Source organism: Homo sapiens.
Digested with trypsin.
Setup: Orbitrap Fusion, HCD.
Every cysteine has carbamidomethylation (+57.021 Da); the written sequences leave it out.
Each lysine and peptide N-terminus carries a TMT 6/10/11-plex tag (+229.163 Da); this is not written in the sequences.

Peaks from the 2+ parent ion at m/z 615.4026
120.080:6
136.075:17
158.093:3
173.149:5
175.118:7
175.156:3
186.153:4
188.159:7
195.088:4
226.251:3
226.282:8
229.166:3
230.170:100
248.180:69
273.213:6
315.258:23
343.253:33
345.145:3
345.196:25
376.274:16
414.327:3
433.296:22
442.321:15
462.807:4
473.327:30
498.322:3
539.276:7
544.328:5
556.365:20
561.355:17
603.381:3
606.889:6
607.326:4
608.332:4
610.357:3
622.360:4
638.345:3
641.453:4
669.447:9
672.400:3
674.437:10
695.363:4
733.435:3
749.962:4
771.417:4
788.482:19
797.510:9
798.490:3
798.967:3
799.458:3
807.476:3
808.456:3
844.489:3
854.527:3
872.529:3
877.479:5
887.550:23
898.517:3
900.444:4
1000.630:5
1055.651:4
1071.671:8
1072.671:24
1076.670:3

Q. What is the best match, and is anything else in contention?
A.
- IVNLQGK (99%)

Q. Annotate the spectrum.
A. 230.170 is intact tag, 315.258 is a_1, 343.253 is b_1, 376.274 is y_1, 414.327 is a_2, 433.296 is y_2, 442.321 is b_2, 544.328 is y_3-NH3, 556.365 is b_3, 561.355 is y_3, 606.889 is precursor-NH3++, 641.453 is a_4, 669.447 is b_4, 674.437 is y_4, 788.482 is y_5, 797.510 is b_5, 854.527 is b_6, 887.550 is y_6